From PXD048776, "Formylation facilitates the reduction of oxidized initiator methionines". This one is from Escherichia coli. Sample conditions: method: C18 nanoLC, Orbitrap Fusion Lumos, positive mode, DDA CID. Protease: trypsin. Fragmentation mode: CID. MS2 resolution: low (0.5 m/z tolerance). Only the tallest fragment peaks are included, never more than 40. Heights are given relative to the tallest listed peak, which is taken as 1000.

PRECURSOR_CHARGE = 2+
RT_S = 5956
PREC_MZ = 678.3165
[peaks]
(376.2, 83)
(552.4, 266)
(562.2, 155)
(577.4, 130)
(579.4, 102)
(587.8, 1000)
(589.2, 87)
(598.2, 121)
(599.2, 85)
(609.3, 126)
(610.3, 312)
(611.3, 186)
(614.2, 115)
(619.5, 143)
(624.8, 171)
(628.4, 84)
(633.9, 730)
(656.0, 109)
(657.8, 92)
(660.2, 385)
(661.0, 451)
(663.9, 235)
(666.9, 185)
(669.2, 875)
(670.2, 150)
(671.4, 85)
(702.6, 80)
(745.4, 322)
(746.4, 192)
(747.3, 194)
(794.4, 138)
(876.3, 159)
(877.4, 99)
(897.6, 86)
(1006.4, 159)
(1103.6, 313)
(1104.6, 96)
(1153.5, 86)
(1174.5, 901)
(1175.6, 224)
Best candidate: LFDWGGAENLAY (prob. 99%)
Intensity explained: 35%
Cleavages seen: 6 of 11
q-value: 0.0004
Protein: 2-oxoglutarate dehydrogenase E1 component (sucA, P0AFG5)
Residues: 590-601
Species: Escherichia coli
Observed mass: 1354.618 Da
Specificity: one end was not made by the enzyme
What each peak is: 609.3 = y5 | 794.4 = y8 | 376.2 = b3 | 562.2 = b4 | 747.3 = b7 | 876.3 = b8 | 1103.6 = b10 | 1174.5 = b11 | 669.2 = prec-H2O²⁺ | 877.4 = b8 iso1 | 1104.6 = b10 iso1 | 1175.6 = b11 iso1